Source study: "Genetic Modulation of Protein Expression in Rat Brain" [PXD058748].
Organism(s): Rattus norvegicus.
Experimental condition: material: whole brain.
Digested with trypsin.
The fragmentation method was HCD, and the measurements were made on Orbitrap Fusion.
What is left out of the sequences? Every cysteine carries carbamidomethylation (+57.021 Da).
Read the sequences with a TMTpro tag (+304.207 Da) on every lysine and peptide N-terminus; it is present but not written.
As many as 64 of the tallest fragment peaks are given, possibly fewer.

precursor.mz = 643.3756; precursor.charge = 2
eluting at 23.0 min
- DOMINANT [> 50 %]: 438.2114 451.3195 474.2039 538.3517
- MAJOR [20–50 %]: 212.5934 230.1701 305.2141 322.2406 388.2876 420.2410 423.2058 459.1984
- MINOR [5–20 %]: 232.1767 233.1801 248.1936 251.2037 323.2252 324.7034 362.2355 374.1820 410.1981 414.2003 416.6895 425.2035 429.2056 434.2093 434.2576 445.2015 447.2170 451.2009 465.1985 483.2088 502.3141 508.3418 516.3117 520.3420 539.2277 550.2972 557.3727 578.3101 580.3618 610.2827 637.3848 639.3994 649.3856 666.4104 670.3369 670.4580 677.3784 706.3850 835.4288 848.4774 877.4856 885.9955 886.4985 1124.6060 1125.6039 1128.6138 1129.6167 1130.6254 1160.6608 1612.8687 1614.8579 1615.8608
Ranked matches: {"GMGVGEK": "90%"}
Modified residues: only the fixed ones; Theoretical neutral mass: 1284.7357 Da; Error: +0.7 ppm; Explained intensity: 16%; Bonds covered: 5 of 6; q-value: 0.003; From protein: Tankyrase 1 binding protein 1 (Tnks1bp1, D3ZF26); Location: 1197-1203
Peak identities: 305.2141 -> tag ion | 362.2355 -> b1 | 451.3195 -> y1 | 550.2972 -> b3 | 580.3618 -> y2 | 637.3848 -> y3 | 706.3850 -> b5 | 835.4288 -> b6